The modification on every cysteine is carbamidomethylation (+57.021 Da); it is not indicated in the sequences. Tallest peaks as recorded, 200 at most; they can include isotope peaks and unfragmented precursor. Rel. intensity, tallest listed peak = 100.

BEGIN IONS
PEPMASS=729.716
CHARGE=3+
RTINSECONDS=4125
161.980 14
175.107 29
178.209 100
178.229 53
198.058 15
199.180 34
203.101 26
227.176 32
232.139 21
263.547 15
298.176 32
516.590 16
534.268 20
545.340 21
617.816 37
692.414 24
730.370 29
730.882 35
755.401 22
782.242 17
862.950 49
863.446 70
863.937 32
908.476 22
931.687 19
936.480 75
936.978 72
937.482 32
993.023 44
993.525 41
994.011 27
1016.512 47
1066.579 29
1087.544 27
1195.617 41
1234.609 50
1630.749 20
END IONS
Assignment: TTIFTDAK(+114.04)ESSTVFELKR (probable, 90%)
Modified residues: a diglycine remnant of ubiquitin on K8
Chemical formula: C96H155N25O33
Monoisotopic mass: 2186.1219 Da
Matched intensity: 45%
Cleavages seen: 7 of 17
Protein: Elongin-B (ELOB, Q15370)
Observed mass: 2186.126 Da
Stretches of unproven order: T5-K8, S10-V13, E15-R18
Assigned peaks:
ion	m/z
y15^2	936.480
y15^2 iso1	936.978
y14^2 iso1	863.446
y14^2	862.950
y16^2	993.023
y16^2 iso1	993.525
y10	1195.617
y15^2 iso2	937.482
b3-H2O	298.176
a2	175.107
y9	1066.579
b2	203.101
y5	692.414
y4	545.340

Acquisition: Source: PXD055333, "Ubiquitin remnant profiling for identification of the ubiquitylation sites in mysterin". The sample was obtained from Homo sapiens. Sample conditions: strain: HEK293T; material: cells; genotype: mysterin RING finger and ATPase mutant (H4014N/K2426A/K2775A) overexpression; extract: K-ε-GG ubiquitin remnant peptide enrichment. The protease here was trypsin. Which instrument and fragmentation? Orbitrap Fusion Lumos and HCD.